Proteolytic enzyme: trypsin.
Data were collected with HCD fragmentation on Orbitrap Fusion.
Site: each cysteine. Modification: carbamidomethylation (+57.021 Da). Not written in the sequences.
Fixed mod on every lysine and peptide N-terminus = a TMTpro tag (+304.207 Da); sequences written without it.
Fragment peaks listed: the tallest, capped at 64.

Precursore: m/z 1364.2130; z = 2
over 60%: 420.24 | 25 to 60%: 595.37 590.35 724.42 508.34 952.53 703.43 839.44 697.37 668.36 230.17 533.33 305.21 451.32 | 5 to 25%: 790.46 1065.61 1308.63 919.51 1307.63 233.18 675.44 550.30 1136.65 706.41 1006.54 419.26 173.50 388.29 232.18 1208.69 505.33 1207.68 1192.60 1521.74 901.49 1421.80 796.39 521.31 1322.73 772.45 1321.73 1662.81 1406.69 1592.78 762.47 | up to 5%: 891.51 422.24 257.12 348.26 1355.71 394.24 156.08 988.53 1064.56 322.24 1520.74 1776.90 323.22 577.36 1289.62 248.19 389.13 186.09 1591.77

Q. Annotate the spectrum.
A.
y_1: 451.32
y_2: 508.34
y_3: 595.37
y_4: 724.42
y_5: 839.44
y_6: 952.53
y_7: 1065.61
y_8: 1136.65
y_9: 1207.68
y_10: 1321.73
b_1: 420.24
b_2: 533.33
b_3: 590.35
b_4: 703.43
b_5: 790.46
b_6: 919.51
b_7: 1006.54
b_9: 1192.60
b_10: 1307.63
b_11: 1406.69
b_12: 1520.74
b_13: 1591.77
b_14: 1662.81
y_3-H2O: 577.36
y_4-H2O: 706.41
b_5-H2O: 772.45
b_6-H2O: 901.49
b_7-H2O: 988.53
b_10-H2O: 1289.62
a_2: 505.33
a_4: 675.44
a_5: 762.47
a_6: 891.51
precursor-NH3 2+: 1355.71
int(NA): 186.09
int(NAA): 257.12
int(SGED): 389.13
cleaved tag: 305.21
y_9 isotope: 1208.69
b_10 isotope: 1308.63
y_10 isotope: 1322.73
b_13 isotope: 1592.78

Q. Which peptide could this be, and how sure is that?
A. DLGLSESGEDVNAAILDESGK (confident, 99%)

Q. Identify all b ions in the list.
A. b1, b2, b3, b4, b5, b6, b7, b9, b10, b11, b12, b13 and b14.